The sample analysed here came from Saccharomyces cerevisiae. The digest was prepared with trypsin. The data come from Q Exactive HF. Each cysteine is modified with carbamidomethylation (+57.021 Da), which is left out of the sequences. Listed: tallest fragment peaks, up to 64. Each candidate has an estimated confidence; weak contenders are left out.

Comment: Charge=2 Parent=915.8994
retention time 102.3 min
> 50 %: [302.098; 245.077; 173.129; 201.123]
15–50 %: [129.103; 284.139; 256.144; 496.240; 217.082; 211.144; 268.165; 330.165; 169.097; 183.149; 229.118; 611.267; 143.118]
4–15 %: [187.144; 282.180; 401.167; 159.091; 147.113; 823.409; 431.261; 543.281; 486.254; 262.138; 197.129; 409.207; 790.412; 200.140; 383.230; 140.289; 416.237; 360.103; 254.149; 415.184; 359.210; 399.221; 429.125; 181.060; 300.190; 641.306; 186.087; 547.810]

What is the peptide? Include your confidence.
1. DEGLFSDEDLVDSFDK 0.99

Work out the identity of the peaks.
302.098 -> b3; 245.077 -> b2; 129.103 -> y1-H2O; 496.240 -> y4; 217.082 -> a2; 611.267 -> y5; 147.113 -> y1; 262.138 -> y2; 409.207 -> y3; 360.103 -> int. DED; 415.184 -> b4

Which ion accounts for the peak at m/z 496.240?
That peak, m/z 496.240, is y4: the last 4 residues (SFDK), charge 1+.

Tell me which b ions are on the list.
b2, b3 and b4.

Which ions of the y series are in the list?
y1, y2, y3, y4 and y5.

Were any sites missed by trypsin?
No site was missed.